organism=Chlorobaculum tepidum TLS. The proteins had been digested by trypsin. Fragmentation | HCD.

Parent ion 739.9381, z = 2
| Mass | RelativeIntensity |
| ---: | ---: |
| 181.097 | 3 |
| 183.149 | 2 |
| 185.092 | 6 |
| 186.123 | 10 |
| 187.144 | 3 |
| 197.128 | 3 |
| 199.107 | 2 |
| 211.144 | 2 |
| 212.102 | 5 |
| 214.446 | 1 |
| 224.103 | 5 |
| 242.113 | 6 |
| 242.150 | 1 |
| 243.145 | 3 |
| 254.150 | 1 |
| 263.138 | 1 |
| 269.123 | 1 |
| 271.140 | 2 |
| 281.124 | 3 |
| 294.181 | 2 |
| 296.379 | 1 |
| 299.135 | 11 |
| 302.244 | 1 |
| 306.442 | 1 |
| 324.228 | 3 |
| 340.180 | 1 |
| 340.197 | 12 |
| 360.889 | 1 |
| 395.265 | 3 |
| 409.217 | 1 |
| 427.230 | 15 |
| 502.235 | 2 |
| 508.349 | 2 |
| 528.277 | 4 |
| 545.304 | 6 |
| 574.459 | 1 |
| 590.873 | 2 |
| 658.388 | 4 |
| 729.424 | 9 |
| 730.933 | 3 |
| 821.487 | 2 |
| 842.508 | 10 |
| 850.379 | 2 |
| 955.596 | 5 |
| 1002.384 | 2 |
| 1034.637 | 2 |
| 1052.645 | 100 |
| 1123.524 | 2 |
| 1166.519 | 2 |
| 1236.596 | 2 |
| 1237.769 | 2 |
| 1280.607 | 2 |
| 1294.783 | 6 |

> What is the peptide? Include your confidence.
SPGGKPIIALPATTR (confidence 0.99)

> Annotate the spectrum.
int. PI-CO 183.149, b2+ 185.092, int. GK 186.123, int. PI 211.144, int. PGG 212.102, b3-H2O+ 224.103, b3+ 242.113, int. GGK 243.145, a4+ 271.140, b4-H2O+ 281.124, b4+ 299.135, int. PII 324.228, int. PGGK 340.197, int. PIIA 395.265, b5-H2O+ 409.217, b5+ 427.230, int. PIIAL 508.349, y5-NH3+ 528.277, y5+ 545.304, y11++ 590.873, y6+ 658.388, y7+ 729.424, precursor-H2O++ 730.933, b9+ 821.487, y8+ 842.508, y9+ 955.596, y10-H2O+ 1034.637, y10+ 1052.645, y12+ 1237.769, y13+ 1294.783

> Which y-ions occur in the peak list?
y5, y6, y7, y8, y9, y10, y11, y12 and y13.

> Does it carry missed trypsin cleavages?
No missed cleavages.

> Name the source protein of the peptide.
4-hydroxybutyrate coenzyme A transferase (cat2, Q8KGD9), residues 341 to 355.